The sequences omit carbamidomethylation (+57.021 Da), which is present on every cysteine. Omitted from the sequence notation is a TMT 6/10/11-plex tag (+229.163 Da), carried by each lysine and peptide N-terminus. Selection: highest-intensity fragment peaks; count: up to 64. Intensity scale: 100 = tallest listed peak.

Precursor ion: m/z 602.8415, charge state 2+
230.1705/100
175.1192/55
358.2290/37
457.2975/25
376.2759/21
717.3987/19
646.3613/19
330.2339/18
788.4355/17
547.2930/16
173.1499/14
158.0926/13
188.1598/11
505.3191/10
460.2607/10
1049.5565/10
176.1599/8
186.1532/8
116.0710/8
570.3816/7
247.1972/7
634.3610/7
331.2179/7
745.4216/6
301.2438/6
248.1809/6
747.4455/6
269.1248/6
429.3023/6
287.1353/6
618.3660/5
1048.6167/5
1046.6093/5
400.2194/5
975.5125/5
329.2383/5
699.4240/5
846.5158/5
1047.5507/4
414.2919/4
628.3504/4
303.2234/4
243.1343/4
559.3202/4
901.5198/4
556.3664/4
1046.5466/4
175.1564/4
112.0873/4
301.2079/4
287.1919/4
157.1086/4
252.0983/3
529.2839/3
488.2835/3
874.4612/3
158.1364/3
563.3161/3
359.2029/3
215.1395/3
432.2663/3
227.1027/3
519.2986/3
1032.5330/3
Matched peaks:
112.0873	immonium R-NH3
157.1086	y1-H2O
158.0926	y1-NH3
175.1192	y1
230.1705	whole tag
287.1353	y2-NH3
303.2234	a1
331.2179	b1
400.2194	y3-NH3
432.2663	a2
460.2607	b2
488.2835	y4
519.2986	a3
529.2839	b3-H2O
547.2930	b3
559.3202	y5
618.3660	a4
628.3504	b4-H2O
646.3613	b4
717.3987	b5
745.4216	y7
788.4355	b6
874.4612	y8
901.5198	b7
Shortlist:
  TESVAALER - very strong
Modified residues: only the fixed ones
Theoretical neutral mass: 1203.6662 Da
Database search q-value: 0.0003
From protein: V-type proton ATPase subunit a (ATPVa, R1E918)
Position in protein: 144-152
Species: Emiliania huxleyi
Observed mass: 1203.668 Da

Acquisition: Organism: Emiliania huxleyi. Protease: trypsin. The spectra come from Q Exactive HF, and fragmentation was by HCD.